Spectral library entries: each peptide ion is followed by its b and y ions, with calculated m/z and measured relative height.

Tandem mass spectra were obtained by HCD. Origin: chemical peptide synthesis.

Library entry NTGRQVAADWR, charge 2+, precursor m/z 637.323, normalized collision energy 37
175.119 16 y1
216.098 4 b2
361.198 100 y2
429.220 5 b4
547.262 2 y4
557.279 2 b5
580.302 1 y10^2+
618.299 6 y5
656.347 2 b6
717.368 6 y6
727.385 2 b7
798.422 3 b8
845.426 5 y7
913.449 63 b9

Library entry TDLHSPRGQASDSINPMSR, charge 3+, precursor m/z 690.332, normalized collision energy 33
175.119 15 y1
217.082 16 b2
262.151 4 y2
330.166 3 b3
467.225 13 b4
490.244 25 y4
554.257 4 b5
604.287 26 y5
633.297 6 b12^2+
676.813 5 b13^2+
717.371 5 y6
758.370 39 y14^2+
790.377 4 b15^2+
801.886 100 y15^2+
804.403 19 y7
870.416 42 y16^2+
919.430 14 y8
926.958 14 y17^2+
1006.462 4 y9

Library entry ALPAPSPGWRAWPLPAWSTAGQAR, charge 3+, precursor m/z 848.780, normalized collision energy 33
175.119 7 y1
185.128 15 b2
246.156 2 y2
282.181 20 b3
431.236 8 y4
438.720 2 y8^2+
502.273 10 y5
522.765 26 y10^2+
579.307 1 y11^2+
603.321 15 y6
627.833 1 y12^2+
690.353 33 y7
694.367 1 b13^2+
834.442 2 y15^2+
834.954 1 b16^2+
876.432 23 y8
927.482 2 y16^2+
927.994 1 b17^2+
947.469 13 y9
955.992 4 y17^2+
1004.519 37 y18^2+
1044.522 53 y10
1048.035 12 y19^2+
1096.561 100 y20^2+
1104.595 1 b11
1132.080 18 y21^2+
1157.606 3 y11
1180.606 37 y22^2+
1254.659 9 y12
1290.674 1 b12
1440.738 2 y13
1500.811 2 b14
1511.775 2 y14

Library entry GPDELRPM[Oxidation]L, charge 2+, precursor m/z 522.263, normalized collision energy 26
132.102 4 y1
155.081 29 b2
270.108 43 b3
279.137 4 y2
376.190 62 y3
399.151 28 b4
456.716 25 b8^2+
493.752 53 y8^2+
512.235 10 b5
532.291 57 y4
645.375 75 y5
668.336 64 b6
765.389 3 b7
774.418 43 y6
889.445 100 y7
912.424 8 b8